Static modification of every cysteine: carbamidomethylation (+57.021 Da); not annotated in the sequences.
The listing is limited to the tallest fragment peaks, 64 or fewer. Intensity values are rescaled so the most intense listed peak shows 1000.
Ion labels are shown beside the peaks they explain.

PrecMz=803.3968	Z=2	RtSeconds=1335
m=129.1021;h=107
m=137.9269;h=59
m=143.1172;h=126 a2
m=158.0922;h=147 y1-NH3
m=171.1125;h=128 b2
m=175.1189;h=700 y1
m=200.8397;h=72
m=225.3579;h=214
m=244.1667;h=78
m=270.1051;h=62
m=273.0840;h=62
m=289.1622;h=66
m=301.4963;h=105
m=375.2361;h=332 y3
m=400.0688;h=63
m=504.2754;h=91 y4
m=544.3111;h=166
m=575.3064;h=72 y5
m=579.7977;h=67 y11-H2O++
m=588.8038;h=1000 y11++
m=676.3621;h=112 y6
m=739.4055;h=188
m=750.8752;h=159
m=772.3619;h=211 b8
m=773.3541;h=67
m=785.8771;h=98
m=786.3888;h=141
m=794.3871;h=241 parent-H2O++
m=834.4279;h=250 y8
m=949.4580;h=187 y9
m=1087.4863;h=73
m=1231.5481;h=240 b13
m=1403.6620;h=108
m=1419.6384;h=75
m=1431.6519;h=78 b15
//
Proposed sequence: VAGSDARDSATAESLR
Estimated probability: 99%
Next best: none
Modified residues: none | Molecular formula: C63H108N22O27 | Species: Streptomyces peucetius | Order not fixed by the main ion series: V1-A2, G3-D5, A6-R7, S9-A10, S14-L15

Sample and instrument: The sample material stems from Streptomyces peucetius subsp. caesius. Proteolytic enzyme: trypsin. Instrument used: Q Exactive HF. Fragmentation used: HCD.